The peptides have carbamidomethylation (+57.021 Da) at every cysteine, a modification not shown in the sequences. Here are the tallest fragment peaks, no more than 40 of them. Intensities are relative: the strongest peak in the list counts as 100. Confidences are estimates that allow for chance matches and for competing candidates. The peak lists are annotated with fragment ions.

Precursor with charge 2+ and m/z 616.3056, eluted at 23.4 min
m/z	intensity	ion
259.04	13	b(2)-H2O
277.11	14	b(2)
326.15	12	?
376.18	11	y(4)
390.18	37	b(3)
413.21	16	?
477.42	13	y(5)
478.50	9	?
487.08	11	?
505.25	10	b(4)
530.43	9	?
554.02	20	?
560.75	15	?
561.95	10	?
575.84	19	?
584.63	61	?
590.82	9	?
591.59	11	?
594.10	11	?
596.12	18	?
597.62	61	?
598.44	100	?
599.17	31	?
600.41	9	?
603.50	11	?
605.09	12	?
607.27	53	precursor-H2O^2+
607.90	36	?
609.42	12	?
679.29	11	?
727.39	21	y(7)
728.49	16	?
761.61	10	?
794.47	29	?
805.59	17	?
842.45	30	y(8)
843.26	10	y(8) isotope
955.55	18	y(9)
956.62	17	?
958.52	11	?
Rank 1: M[+15.9949]EIDIHTTAGK
Certainty: 0.99
Intensity explained: 27%
Bond coverage: 5 of 10
Measured neutral mass: 1230.597 Da
Stretches of unproven order: M1-E2, I5-H6, T8-K11

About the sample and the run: The biological source of the sample is Cutibacterium granulosum DSM 20700. Digested with trypsin. Instrument: Orbitrap Fusion Lumos, CID. Fragment masses are of low resolution, good to about 0.5 m/z.